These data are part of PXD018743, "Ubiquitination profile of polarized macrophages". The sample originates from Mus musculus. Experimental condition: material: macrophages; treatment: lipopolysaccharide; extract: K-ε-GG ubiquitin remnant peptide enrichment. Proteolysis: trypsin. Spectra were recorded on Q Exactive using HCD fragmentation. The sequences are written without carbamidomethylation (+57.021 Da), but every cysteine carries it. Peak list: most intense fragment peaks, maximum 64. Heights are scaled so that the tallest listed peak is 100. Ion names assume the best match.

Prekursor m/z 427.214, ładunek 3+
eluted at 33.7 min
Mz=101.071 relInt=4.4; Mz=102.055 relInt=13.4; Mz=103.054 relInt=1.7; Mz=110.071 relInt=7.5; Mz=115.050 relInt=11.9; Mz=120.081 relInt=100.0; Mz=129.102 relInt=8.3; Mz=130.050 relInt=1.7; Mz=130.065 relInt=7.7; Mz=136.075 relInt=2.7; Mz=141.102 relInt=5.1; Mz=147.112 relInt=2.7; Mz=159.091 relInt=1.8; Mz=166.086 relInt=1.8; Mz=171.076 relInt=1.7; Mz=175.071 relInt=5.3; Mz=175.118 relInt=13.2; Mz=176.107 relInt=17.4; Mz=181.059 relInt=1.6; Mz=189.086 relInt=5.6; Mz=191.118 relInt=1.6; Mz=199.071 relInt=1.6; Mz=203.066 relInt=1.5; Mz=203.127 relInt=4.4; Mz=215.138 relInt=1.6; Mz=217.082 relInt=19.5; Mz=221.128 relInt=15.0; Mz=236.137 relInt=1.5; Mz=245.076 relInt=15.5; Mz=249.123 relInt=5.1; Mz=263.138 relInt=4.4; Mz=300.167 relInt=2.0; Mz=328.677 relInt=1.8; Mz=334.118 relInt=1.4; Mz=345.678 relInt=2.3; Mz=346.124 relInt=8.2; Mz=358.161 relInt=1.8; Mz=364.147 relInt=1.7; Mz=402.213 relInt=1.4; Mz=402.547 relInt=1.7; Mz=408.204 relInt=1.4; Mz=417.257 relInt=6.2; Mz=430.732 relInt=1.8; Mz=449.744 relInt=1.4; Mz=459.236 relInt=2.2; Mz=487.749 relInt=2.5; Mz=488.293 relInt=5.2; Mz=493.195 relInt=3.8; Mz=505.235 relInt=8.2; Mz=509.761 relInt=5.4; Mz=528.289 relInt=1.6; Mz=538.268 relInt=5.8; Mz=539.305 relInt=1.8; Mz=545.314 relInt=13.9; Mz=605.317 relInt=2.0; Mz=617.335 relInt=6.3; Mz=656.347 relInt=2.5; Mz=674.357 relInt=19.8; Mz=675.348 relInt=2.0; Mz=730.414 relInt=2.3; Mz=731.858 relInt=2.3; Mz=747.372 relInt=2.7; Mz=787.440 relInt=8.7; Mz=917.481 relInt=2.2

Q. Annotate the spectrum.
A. 175.118 y1, 417.257 y2, 545.314 y3, 674.357 y4, 787.440 y5, 249.123 b2, 364.147 b3, 493.195 b4, 528.289 y3-NH3, 656.347 y4-H2O, 328.677 y4-H2O²⁺, 449.744 y6-H2O²⁺, 221.128 a2, 189.086 TD-CO internal, 199.071 TD-H2O internal, 217.082 TD internal, 245.076 DE internal, 346.124 TDE internal, 358.161 DEL internal, 101.071 Imm-Q, 102.055 Imm-E, 120.081 Imm-F

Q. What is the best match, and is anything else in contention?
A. FTDELEQK(+114.04)R
How sure: 99%

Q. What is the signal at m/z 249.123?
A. At m/z 249.123 the ion is b2, which denotes the first 2 residues (FT), charge 1+.

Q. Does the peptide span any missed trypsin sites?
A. None present.

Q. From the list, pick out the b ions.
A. b2, b3 and b4.

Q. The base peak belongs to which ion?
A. Identity of m/z 120.081: Imm-F - the immonium ion of phenylalanine.